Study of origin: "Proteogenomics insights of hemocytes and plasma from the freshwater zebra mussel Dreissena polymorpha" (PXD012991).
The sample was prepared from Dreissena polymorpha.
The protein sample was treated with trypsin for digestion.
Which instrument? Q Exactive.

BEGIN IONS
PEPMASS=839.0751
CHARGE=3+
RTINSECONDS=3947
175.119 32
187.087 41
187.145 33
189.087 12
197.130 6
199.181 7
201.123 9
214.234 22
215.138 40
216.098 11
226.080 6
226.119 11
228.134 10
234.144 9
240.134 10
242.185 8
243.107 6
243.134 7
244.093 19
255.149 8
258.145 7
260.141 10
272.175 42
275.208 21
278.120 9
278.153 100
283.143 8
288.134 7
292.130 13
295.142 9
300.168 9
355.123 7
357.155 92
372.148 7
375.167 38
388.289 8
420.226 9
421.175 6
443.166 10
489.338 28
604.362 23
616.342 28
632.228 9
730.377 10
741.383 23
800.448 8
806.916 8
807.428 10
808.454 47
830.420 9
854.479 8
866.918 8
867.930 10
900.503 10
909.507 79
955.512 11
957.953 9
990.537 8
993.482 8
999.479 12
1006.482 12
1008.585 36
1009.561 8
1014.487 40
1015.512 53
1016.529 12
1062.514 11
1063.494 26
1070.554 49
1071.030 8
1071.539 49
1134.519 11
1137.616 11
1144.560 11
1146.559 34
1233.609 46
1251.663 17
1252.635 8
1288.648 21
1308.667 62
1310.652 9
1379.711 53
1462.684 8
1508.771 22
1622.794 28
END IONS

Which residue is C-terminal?
The residue is lysine (K).

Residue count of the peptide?
A total of 23 residues.

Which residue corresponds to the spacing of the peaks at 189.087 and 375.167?
Gap: 186.080 | Match: tryptophan (W) | Residue mass: 186.079

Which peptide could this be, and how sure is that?
STWLGGYQNEAGNEVTGFDTLKK
Chance of being right: 0.99

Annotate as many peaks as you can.
189.087 → b2
228.134 → int. LGG
240.134 → int. VTG-H2O
243.107 → int. AGN
258.145 → int. VTG
275.208 → y2
357.155 → b3-H2O
372.148 → int. QNE
375.167 → b3
388.289 → y3
421.175 → int. TGFD
489.338 → y4
604.362 → y5
808.454 → y7
866.918 → y16-H2O(2+)
909.507 → y8
1008.585 → y9
1014.487 → y19(2+)
1062.514 → y20-NH3(2+)
1071.030 → y20(2+)
1137.616 → y10
1251.663 → y11
1308.667 → y12
1379.711 → y13
1508.771 → y14
1622.794 → y15

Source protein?
Methyltransferase type 11 domain-containing protein (DPMN_101365, A0A9D4R9N1), residues 234 to 256.

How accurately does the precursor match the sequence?
Error in ppm: +0.3 (calculated m/z 839.0748).

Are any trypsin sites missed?
The number of missed sites is 1: after K22.